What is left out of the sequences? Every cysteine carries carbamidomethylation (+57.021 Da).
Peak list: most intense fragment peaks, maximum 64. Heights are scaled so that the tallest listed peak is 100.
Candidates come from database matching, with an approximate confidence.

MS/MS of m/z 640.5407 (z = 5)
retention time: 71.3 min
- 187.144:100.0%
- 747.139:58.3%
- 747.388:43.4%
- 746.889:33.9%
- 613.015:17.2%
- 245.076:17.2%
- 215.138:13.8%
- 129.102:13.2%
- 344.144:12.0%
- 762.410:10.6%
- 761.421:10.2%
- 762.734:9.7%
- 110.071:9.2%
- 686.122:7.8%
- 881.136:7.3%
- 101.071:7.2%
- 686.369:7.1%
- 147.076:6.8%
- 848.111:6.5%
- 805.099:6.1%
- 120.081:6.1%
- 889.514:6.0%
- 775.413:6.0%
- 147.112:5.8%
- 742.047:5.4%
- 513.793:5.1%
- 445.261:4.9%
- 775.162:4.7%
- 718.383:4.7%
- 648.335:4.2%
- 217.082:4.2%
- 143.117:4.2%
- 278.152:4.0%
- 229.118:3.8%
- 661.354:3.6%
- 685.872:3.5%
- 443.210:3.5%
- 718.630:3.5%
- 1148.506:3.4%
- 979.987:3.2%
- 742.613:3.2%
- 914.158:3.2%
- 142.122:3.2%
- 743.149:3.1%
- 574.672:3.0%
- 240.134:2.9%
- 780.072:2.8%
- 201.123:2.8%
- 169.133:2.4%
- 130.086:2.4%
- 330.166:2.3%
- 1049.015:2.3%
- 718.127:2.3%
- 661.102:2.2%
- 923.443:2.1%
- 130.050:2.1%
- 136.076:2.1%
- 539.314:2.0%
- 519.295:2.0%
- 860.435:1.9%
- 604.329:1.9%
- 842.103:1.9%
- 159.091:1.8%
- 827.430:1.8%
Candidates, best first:
- TIDEVVEKGFEDDRIEALLHKIEIQMK	99%
Formula: C141H232N36O46S
Monoisotopic mass: 3197.6642 Da
Matched intensity: 52%
Backbone bonds with an ion: 15 of 26
Order not shown by the fragments: T1-I2, K8-D12, R14-L19, I24-Q25
Identified fragments: a2 = 187.144, y15+++ = 613.015, internal-DE = 245.076, b2 = 215.138, y1-H2O = 129.102, internal-DEV = 344.144, y6 = 761.421, imm H = 110.071, y22+++ = 881.136, imm Q = 101.071, y21+++ = 848.111, y20+++ = 805.099, imm F = 120.081, y7 = 889.514, y1 = 147.112, y8++ = 513.793, y7++ = 445.261, y5 = 648.335, internal-DE-CO = 217.082, y2 = 278.152, internal-ID = 229.118, internal-DEVV = 443.210, y23+++ = 914.158, y14+++ = 574.672, internal-ID-CO = 201.123, y1-NH3 = 130.086, b3 = 330.166, y4 = 519.295

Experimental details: The sample analysed here came from Homo sapiens. Sample details: material: ejaculated spermatozoa. Proteins were proteolysed with trypsin. Tandem mass spectra were obtained by HCD.